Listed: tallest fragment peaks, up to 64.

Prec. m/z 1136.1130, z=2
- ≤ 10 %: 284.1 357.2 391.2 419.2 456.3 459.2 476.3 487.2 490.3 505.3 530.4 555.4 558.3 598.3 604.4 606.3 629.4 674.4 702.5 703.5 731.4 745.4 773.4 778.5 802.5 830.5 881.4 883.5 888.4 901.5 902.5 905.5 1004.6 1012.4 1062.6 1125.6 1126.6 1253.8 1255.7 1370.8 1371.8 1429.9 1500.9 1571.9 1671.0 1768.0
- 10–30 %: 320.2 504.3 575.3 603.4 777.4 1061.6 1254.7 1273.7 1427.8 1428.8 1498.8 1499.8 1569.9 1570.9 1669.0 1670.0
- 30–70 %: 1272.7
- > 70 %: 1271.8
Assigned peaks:
391.2,y3 +MIK
505.3,y4 +N
606.3,y5 +T
777.4,y7 +GN
905.5,y8 +Q
1004.6,y9 +V
1061.6,y10 +G
1271.8,y12 +PL
1370.8,y13 +V
1427.8,y14 +G
1498.8,y15 +A
1569.9,y16 +A
1669.0,y17 +V
1768.0,y18 +V
320.2,b3 +FGD
504.3,b5 +LA
603.4,b6 +V
702.5,b7 +V
773.4,b8 +A
901.5,b10 +AG
888.4,y8-NH3
1253.8,y12-H2O
1254.7,y12-NH3
883.5,b10-H2O
476.3,a5
575.3,a6
674.4,a7
745.4,a8
604.4,b6 isotope
778.5,y7 isotope
1062.6,y10 isotope
1255.7,y12-NH3 isotope
1272.7,y12 isotope
1371.8,y13 isotope
1428.8,y14 isotope
1499.8,y15 isotope
1570.9,y16 isotope
1670.0,y17 isotope
What it could be:
  FGDLAVVAAGVPLGVQGNTNMIK: secure
Modifications: none | Molecular formula: C101H167N27O30S | Theoretical neutral mass: 2270.2093 Da | Mass error: +1.0 ppm | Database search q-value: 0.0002 | Observed mass: 2270.211 Da

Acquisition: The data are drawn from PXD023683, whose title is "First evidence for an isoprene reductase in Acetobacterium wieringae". Sample conditions: organism: enrichment culture (Acetobacterium wieringae and Comamonas sp.); material: cells; medium: H2/bicarbonate minimal medium; treatment: isoprene; time: 10 days. Protease: trypsin. Spectra were acquired by HCD fragmentation; the instrument was Orbitrap Fusion Lumos. The fragment scans are low resolution (about ±0.5 m/z).